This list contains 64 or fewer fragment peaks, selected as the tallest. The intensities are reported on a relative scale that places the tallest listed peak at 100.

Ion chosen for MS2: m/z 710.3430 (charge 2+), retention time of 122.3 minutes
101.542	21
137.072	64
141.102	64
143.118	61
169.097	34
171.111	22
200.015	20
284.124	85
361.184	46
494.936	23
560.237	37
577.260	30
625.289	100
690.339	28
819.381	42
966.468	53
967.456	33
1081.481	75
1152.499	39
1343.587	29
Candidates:
#1 AVPADFEITDGER | almost certain
Calculated mass: 1418.6678 Da | Precursor mass error: +2.6 ppm | Share of listed intensity explained: 79% | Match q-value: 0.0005 | Protein match: Coatomer subunit beta' (LOC112289137, A9SAN0) | Location: 329-341 | Organism: Physcomitrium patens | Observed mass: 1418.671 Da | Order not shown by the fragments: A1-V2, T9-D10, G11-R13
Explained peaks: 625.29 y11++; 284.12 int(PAD); 1081.48 y9; 141.10 int(PA-CO); 143.12 a2; 966.47 y8; 361.18 y3; 819.38 y7; 1152.50 y10; 560.24 y5-NH3; 169.10 int(PA); 577.26 y5; 690.34 y6; 171.11 b2

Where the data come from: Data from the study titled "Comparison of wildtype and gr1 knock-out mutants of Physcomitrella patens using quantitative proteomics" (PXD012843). Derived from Physcomitrium patens. Sample conditions: material: protonema; treatment: low light; mixed genotypes: wild type background (plastid roGFP2 sensor line) and gr1 knockout. Cleavage enzyme: trypsin. Spectra were recorded on Q Exactive using HCD fragmentation.